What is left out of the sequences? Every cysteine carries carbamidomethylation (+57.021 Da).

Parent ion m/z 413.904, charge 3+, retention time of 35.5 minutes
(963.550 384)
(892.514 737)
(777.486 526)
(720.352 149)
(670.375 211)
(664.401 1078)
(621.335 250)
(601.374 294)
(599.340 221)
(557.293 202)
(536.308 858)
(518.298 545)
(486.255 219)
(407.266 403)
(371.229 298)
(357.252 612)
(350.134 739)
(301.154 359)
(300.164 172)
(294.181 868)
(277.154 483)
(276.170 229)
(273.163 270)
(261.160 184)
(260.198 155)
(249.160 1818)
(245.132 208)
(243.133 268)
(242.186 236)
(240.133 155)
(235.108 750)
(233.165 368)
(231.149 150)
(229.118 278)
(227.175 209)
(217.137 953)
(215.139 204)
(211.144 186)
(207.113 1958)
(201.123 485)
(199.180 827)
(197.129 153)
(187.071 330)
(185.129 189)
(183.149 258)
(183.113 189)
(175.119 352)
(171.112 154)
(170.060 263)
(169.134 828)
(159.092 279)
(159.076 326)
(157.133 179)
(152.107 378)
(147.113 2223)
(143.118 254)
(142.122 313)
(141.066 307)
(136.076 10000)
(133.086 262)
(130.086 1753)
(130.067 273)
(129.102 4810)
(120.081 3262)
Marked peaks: 147.113 y1+ +K, 294.181 y2+ +F, 407.266 y3+ +L, 536.308 y4+ +E, 664.401 y5+ +K, 777.486 y6+ +L, 892.514 y7+ +D, 963.550 y8+ +A, 277.154 b2+ +LY, 129.102 y1-H2O+, 130.086 y1-NH3+, 276.170 y2-H2O+, 518.298 y4-H2O+, 249.160 a2+, 159.076 internal AD-CO, 187.071 internal AD, 201.123 internal DL-CO, 207.113 internal YA-CO, 215.139 internal EL-CO, 229.118 internal DL, 233.165 internal LF-CO, 235.108 internal YA, 242.186 internal LK, 243.133 internal EL, 261.160 internal LF, 350.134 internal YAD, 371.229 internal LKE, 486.255 internal DLKE, 120.081 Imm-F, 136.076 Imm-Y
Potential peptides: {"LYADLKELFK": "99%"}
Elemental formula: C60H94N12O16; Explained intensity: 78%

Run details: Digestion was done with trypsin. Acquired on Q Exactive HF with HCD.